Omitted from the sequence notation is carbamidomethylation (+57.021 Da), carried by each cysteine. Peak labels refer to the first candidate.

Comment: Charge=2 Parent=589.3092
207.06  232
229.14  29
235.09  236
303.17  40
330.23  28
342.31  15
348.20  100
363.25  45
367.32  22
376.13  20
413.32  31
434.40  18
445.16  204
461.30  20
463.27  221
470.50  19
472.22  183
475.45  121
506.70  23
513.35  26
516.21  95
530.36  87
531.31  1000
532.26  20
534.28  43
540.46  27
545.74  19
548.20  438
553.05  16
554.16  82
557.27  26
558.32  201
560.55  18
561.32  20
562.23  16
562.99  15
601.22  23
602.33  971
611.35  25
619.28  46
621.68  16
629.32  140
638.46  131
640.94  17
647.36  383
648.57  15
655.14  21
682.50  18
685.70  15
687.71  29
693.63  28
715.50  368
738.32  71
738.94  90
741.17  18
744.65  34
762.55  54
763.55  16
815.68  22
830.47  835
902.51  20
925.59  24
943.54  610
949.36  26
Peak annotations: 207.06 [a2] | 235.09 [b2] | 330.23 [b3-H2O] | 348.20 [b3] | 363.25 [y3] | 445.16 [b4-H2O] | 463.27 [b4] | 472.22 [y9(2+)] | 513.35 [y5-H2O] | 531.31 [y5] | 532.26 [y5+i] | 558.32 [b5-H2O] | 602.33 [y6] | 629.32 [b6-H2O] | 647.36 [b6] | 715.50 [y7] | 830.47 [y8] | 902.51 [b9] | 925.59 [y9-H2O] | 943.54 [y9]
Possible sequences:
1. SFIDLAPASEK [99%]
Modifications: none
Calculated monoisotopic mass: 1176.6027 Da
Matched intensity: 75%
Cleavages seen: 7 of 10
Protein: Germ cell-specific gene 1-like protein (Gsg1l, D3ZK93)
Residues: 112-122
Protein's organism: Rattus norvegicus
Order not shown by the fragments: S1-F2, P7-A8, E10-K11

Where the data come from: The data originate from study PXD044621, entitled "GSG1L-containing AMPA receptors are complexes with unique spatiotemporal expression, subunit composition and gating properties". This one is from Rattus norvegicus. Proteins were cut into peptides with trypsin. MS instrument: LTQ Orbitrap Elite. Fragment m/z values are accurate only to about 0.5.